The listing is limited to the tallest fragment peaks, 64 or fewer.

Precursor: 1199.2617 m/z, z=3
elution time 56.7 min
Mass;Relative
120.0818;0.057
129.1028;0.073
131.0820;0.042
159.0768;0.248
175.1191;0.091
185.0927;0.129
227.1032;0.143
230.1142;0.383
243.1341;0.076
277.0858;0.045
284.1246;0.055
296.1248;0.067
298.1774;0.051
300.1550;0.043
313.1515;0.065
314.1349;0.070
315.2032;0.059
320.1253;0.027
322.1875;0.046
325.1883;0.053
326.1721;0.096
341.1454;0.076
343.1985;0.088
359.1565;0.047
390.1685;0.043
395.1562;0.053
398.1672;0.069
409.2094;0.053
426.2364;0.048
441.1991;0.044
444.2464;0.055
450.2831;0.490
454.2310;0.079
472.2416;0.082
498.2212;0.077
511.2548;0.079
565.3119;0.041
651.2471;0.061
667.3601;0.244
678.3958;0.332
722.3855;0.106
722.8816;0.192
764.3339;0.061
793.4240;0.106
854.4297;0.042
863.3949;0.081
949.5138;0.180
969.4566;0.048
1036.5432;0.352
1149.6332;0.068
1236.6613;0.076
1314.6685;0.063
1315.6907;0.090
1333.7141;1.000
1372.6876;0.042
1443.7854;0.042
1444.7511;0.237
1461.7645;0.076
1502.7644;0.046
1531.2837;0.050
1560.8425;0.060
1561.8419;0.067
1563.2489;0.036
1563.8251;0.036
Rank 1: TGALEGPEVDGFVKDM[Oxidation]MELVQPSISGVDLDKFR, possible; TGALEGPEVDGFVKDMM[Oxidation]ELVQPSISGVDLDKFR, possible
The fragments leave the site open.
From protein: Secretagogin (SCGN, O76038) | Taxon: Homo sapiens | Measured neutral mass: 3594.763 Da
Peak identities, assuming the first:
  175.1191 y_1
  322.1875 y_2
  450.2831 y_3
  565.3119 y_4
  678.3958 y_5
  793.4240 y_6
  949.5138 y_8
  1036.5432 y_9
  1149.6332 y_10
  1236.6613 y_11
  1333.7141 y_12
  667.3601 y_12^2+
  1461.7645 y_13
  1560.8425 y_14
  159.0768 b_2
  230.1142 b_3
  343.1985 b_4
  472.2416 b_5
  854.4297 b_9
  969.4566 b_10
  1444.7511 y_13-17
  722.3855 y_13-18^2+
  722.8816 y_13-17^2+
  325.1883 b_4-18
  454.2310 b_5-18
  511.2548 b_6-18
  131.0820 a_2
  315.2032 a_4
  444.2464 a_5
  185.0927 int PS
  227.1032 int PE
  243.1341 int LE
  284.1246 int EGP
  298.1774 int PSI
  300.1550 int LEG
  313.1515 int QPS
  320.1253 int DGF
  326.1721 int PEV
  359.1565 int SGVD
  426.2364 int QPSI
  441.1991 int PEVD
  498.2212 int PEVDG
  120.0818 immonium F
  1561.8419 y_14 isotope

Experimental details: Biological source: Homo sapiens. Digestion: trypsin. Precursors were fragmented using HCD.